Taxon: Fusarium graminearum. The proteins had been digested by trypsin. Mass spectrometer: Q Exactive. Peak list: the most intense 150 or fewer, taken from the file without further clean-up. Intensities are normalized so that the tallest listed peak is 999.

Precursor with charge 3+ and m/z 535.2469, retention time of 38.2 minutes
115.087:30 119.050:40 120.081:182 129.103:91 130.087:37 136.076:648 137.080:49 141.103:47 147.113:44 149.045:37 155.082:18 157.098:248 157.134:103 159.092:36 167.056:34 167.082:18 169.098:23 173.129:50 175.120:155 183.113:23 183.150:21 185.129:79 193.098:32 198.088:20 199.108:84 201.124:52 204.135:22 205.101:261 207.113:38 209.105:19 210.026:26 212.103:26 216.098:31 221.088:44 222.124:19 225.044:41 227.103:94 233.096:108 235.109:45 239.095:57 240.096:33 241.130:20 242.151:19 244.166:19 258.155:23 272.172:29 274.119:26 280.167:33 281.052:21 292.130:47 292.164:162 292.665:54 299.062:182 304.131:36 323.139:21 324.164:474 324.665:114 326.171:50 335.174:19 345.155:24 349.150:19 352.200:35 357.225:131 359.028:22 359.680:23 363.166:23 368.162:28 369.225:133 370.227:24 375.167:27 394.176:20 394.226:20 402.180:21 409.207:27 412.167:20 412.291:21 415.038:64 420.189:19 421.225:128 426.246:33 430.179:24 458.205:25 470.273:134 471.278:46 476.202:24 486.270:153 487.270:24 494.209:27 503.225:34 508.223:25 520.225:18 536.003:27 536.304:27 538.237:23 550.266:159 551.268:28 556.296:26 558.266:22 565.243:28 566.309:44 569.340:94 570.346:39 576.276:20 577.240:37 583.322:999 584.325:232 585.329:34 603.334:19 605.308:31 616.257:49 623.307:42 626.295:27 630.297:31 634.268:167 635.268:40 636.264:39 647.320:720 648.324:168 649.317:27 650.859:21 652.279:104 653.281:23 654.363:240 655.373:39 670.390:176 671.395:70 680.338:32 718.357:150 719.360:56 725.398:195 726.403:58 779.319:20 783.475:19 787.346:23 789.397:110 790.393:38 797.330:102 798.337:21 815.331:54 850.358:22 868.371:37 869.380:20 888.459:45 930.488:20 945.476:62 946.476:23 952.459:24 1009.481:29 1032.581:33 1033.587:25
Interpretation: TMAGSFGYAAPEVM[+15.9949]R
Confidence in the match: almost certain, 99%
Alternatives: n/a
Modifications: oxidation on M14 | Molecular formula: C69H106N18O22S2 | Calculated monoisotopic mass: 1602.7170 Da | Precursor error: +1.1 ppm | Cleavages seen: 10 of 14 | Source protein: calcium/calmodulin-dependent protein kinase (FUG_LOCUS477335, A0A4E9EI19) | Position in protein: 179-193 | Organism: Gibberella zeae | Precursor neutral mass: 1602.719 Da | Order not shown by the fragments: T1-M2, G4-F6, V13-M14
Explained peaks: [(175.120, "y1 +R"), (421.225, "y3 +VM[+15.9949]"), (550.266, "y4 +E"), (647.320, "y5 +P"), (324.164, "y5++"), (718.357, "y6 +A"), (359.680, "y6++"), (789.397, "y7 +A"), (952.459, "y8 +Y"), (1009.481, "y9 +G"), (233.096, "b2 +TM"), (304.131, "b3 +A"), (652.279, "b7"), (258.155, "y2-CH4SO"), (357.225, "y3-CH4SO"), (486.270, "y4-CH4SO"), (583.322, "y5-CH4SO"), (630.297, "y5-NH3"), (292.164, "y5-CH4SO++"), (654.363, "y6-CH4SO"), (725.398, "y7-CH4SO"), (888.459, "y8-CH4SO"), (945.476, "y9-CH4SO"), (430.179, "b5-H2O"), (577.240, "b6-H2O"), (634.268, "b7-H2O"), (797.330, "b8-H2O"), (868.371, "b9-H2O"), (205.101, "a2"), (141.103, "AP-CO internal"), (169.098, "AP internal"), (198.088, "AGS-H2O internal"), (199.108, "PE-CO internal"), (207.113, "SF-CO internal"), (216.098, "AGS internal"), (227.103, "PE internal"), (235.109, "SF internal"), (274.119, "GSF-H2O internal"), (292.130, "GSF internal"), (326.171, "PEV internal"), (349.150, "GSFG internal"), (363.166, "AGSF internal"), (368.162, "FGY internal"), (120.081, "immonium F"), (136.076, "immonium Y"), (137.080, "immonium Y M+1"), (292.665, "y5-CH4SO++ M+1"), (324.665, "y5++ M+1"), (487.270, "y4-CH4SO M+1"), (551.268, "y4 M+1"), (584.325, "y5-CH4SO M+1"), (585.329, "y5-CH4SO M+2"), (635.268, "b7-H2O M+1"), (648.324, "y5 M+1"), (653.281, "b7 M+1"), (719.360, "y6 M+1"), (726.403, "y7-CH4SO M+1"), (798.337, "b8-H2O M+1"), (869.380, "b9-H2O M+1"), (946.476, "y9-CH4SO M+1")]